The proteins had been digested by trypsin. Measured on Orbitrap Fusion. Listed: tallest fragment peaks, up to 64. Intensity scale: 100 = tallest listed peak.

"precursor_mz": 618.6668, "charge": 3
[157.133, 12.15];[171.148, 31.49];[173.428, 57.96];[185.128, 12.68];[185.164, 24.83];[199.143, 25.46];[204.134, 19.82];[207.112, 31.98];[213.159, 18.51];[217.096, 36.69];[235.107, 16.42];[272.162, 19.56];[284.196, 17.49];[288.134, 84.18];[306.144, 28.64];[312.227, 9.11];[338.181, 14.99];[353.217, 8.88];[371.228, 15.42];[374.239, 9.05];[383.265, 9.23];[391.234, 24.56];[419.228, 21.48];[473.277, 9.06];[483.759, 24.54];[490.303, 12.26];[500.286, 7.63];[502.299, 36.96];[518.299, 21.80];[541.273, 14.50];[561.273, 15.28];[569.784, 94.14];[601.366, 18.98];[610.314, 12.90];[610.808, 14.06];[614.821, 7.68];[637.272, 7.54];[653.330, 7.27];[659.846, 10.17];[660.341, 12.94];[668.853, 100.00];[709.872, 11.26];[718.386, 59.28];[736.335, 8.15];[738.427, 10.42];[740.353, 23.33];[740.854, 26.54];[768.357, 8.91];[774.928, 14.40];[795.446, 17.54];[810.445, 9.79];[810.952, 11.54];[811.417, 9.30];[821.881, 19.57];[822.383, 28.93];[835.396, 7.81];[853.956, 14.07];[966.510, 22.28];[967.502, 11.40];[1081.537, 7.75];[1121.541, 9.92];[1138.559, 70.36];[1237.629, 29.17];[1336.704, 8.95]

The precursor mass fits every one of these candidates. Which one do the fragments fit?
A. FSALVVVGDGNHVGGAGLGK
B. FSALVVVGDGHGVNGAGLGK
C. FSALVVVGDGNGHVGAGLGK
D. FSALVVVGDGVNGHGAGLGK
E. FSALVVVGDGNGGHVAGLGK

The answer is C, FSALVVVGDGNGHVGAGLGK. Matched b and y ion counts: 21 for A, 20 for B, 23 for C, 20 for D and 21 for E.

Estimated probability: 0.99
Annotation: y2+ at 204.134 | y4+ at 374.239 | y6+ at 502.299 | y7+ at 601.366 | y8+ at 738.427 | y9+ at 795.446 | y11+ at 966.510 | y11++ at 483.759 | y12+ at 1081.537 | y12++ at 541.273 | y13+ at 1138.559 | y13++ at 569.784 | y14+ at 1237.629 | y15+ at 1336.704 | y15++ at 668.853 | y16++ at 718.386 | y17++ at 774.928 | y18++ at 810.445 | y19++ at 853.956 | b2+ at 235.107 | b3+ at 306.144 | b4+ at 419.228 | b5+ at 518.299 | y13-NH3+ at 1121.541 | y13-NH3++ at 561.273 | y14-H2O++ at 610.314 | y14-NH3++ at 610.808 | y15-H2O++ at 659.846 | y15-NH3++ at 660.341 | y16-NH3++ at 709.872 | b2-H2O+ at 217.096 | b3-H2O+ at 288.134 | b5-H2O+ at 500.286 | a2+ at 207.112 | a4+ at 391.234 | a5+ at 490.303 | internal-AL-CO at 157.133 | internal-VV-CO at 171.148 | internal-AL at 185.128 | internal-LV-CO at 185.164 | internal-VV at 199.143 | internal-LV at 213.159 | internal-SAL at 272.162 | internal-ALV at 284.196 | internal-LVV at 312.227 | internal-SALV at 371.228 | internal-ALVV at 383.265 | y18++ isotope at 810.952